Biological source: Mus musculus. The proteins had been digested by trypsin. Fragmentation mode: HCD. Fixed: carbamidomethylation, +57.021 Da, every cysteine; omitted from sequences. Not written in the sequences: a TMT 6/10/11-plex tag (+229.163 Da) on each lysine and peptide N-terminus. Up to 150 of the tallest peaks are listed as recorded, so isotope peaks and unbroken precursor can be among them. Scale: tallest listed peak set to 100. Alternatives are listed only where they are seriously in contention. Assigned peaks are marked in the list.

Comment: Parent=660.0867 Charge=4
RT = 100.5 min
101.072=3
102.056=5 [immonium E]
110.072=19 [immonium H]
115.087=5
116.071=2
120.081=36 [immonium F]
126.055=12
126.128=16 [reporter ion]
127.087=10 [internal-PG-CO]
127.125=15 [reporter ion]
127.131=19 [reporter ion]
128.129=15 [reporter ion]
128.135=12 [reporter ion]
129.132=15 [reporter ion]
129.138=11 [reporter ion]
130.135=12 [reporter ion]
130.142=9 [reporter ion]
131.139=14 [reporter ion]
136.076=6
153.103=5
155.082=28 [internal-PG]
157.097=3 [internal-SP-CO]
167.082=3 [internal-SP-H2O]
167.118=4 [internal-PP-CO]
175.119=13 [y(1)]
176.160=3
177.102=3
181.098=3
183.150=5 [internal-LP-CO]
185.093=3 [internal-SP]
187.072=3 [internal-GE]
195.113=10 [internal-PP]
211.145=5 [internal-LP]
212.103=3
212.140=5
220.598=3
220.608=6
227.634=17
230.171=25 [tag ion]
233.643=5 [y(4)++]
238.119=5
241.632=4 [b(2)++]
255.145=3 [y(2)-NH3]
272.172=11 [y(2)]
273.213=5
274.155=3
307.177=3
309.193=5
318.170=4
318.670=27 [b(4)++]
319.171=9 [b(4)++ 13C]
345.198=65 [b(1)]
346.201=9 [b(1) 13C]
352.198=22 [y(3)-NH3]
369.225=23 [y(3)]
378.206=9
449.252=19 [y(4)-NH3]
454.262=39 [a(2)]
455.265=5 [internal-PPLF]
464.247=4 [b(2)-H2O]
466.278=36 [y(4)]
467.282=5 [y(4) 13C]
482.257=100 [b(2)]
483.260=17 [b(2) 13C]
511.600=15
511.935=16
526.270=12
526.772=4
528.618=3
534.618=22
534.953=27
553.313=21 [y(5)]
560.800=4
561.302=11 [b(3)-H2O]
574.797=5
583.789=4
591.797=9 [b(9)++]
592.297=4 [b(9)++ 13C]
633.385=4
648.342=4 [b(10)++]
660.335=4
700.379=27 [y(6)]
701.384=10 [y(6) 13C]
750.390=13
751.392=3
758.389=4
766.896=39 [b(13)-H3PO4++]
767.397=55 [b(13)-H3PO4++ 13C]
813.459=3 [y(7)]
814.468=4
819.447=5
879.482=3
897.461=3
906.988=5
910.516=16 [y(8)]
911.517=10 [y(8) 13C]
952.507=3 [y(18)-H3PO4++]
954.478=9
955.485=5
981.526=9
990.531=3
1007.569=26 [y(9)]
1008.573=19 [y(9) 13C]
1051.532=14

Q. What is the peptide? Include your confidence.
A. DHPGFGEGRLPGT[+79.9663]PPLFSPPPR
Confidence in the match: confident
Other candidates: none found